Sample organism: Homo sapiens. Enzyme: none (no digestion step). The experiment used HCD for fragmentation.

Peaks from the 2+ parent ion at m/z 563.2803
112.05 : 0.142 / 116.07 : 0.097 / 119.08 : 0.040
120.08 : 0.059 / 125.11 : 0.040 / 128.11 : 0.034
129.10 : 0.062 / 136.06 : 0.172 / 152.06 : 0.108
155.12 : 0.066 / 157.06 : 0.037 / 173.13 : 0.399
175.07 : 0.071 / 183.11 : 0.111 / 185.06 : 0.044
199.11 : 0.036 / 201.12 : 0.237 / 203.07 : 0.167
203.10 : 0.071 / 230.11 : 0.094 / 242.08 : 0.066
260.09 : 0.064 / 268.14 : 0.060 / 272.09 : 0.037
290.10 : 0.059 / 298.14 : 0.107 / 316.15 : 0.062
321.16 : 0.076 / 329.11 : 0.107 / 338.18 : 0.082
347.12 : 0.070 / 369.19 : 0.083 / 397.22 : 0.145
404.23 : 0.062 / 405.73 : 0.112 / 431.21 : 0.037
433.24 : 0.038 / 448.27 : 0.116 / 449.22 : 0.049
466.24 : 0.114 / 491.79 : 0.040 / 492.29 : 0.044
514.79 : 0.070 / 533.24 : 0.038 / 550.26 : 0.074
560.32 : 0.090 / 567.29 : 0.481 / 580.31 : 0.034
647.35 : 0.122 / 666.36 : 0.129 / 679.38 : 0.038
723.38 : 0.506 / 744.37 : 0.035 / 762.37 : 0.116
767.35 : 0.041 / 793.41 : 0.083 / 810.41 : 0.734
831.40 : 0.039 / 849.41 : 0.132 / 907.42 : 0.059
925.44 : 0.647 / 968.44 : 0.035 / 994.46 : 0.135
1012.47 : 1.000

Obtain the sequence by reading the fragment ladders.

Precursor (2+) at m/z 563.2803: neutral mass 1124.546 Da.

For the y series, read from the C-terminus and start from water plus a proton (19.018):
y2 338.18: +319.16 = a gap that fits R + Y (order open)
y3 466.24: +128.06 = Q
y4 567.29: +101.05 = T
y5 666.36: +99.07 = V
y6 723.38: +57.02 = G
y7 810.41: +87.03 = S
y8 925.44: +115.03 = D
y9 1012.47: +87.03 = S
From the last y ion up to MH+: 113.08 = L/I

b ladder from the N-terminus, baseline proton = 1.007:
b2 201.12: +200.11 = a gap that fits L/I + S, or T + V (order open)
b3 316.15: +115.03 = D

Partial sequence: LSDSGVTQ<gap 319.16>. L stands for leucine or isoleucine, which have the same mass.

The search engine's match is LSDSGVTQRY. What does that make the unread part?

RY weighs 319.164, for the gap of 319.16.
Its calculated mass is 1124.546 Da, and the precursor gives 1124.546.

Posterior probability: 99%
What each peak is: 1012.47 y9, 810.41 y7, 925.44 y8, 723.38 y6, 567.29 y4, 173.13 a2, 201.12 b2, 203.07 internal SD, 994.46 y9-H2O, 666.36 y5, 466.24 y3, 183.11 b2-H2O, 298.14 b3-H2O, 230.11 internal TQ, 338.18 y2, 321.16 y2-NH3, 550.26 y4-NH3, 175.07 internal SD-CO, 347.12 internal SDSG, 242.08 internal DSG-H2O, 260.09 internal DSG, 316.15 b3, 290.10 internal SDS, 907.42 y8-H2O, 449.22 y3-NH3, 185.06 internal SD-H2O, 272.09 internal SDS-H2O